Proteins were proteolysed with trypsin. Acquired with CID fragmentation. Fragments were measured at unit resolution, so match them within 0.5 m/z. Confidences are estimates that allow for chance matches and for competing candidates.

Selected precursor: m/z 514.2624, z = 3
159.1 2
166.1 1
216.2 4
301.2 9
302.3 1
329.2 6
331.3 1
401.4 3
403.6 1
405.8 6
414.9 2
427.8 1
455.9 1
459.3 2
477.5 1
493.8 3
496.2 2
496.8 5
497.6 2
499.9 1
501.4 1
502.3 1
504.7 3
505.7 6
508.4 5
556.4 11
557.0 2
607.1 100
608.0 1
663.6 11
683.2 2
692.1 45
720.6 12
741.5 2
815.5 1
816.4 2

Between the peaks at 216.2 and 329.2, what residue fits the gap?
The gap is 113.0, which matches leucine or isoleucine (L/I), residue mass 113.1.

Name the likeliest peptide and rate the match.
TGGITASVGTYSDRR 0.99

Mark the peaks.
556.4 (y10^2+), 607.1 (y11^2+), 663.6 (y12^2+), 692.1 (y13^2+), 720.6 (y14^2+), 216.2 (b3), 329.2 (b4), 504.7 (b11^2+), 301.2 (a4), 508.4 (precursor-H2O^3+)

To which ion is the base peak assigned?
The peak at m/z 607.1 is the ion y11^2+, which here means the last 11 residues (TASVGTYSDRR), charge 2+.

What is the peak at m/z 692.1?
m/z 692.1, ion y13^2+, the last 13 residues (GITASVGTYSDRR), charge 2+.

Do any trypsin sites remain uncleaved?
The peptide has 1, after R14.

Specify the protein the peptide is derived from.
Peptidase M16C associated domain-containing protein (SAMN02745229_02313, A0A1M5ZJ45, Butyrivibrio fibrisolvens), residues 603 to 617.